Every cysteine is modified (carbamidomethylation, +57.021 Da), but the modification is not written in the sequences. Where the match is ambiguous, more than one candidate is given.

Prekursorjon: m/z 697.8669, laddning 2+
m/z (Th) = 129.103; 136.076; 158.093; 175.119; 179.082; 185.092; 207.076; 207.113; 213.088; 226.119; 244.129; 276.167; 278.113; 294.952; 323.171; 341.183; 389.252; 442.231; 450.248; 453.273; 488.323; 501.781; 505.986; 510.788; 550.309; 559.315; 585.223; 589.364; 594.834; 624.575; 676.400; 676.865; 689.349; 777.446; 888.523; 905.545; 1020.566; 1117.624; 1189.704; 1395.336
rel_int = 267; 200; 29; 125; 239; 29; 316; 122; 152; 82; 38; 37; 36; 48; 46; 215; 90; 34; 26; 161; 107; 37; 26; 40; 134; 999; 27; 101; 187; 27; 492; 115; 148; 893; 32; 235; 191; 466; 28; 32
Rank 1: [+43.0058]-YAPDKTSTVLTR
Est. probability: 0.99
PTMs: carbamylation on the N-terminus
Calculated mass: 1393.7201 Da
Matched intensity: 87%
Protein's organism: Homo sapiens
Precursor neutral mass: 1393.719 Da
Assignments:
559.315  y10 2+
777.446  y7
676.400  y6
1117.624  y10
207.076  b1
179.082  a1
905.545  y8
341.183  internal PDK
136.076  immonium Y
1020.566  y9
594.834  y11 2+
453.273  y8 2+
213.088  internal PD
689.349  p-NH3 2+
550.309  y10-H2O 2+
175.119  y1
488.323  y4
589.364  y5
389.252  y3
510.788  y9 2+
244.129  internal DK
501.781  y9-H2O 2+
276.167  y2
278.113  b2
442.231  internal PDKT
888.523  y8-NH3
185.092  internal PD-CO
158.093  y1-NH3

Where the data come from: Source species: Homo sapiens. Protease used: trypsin. Fragmentation by HCD.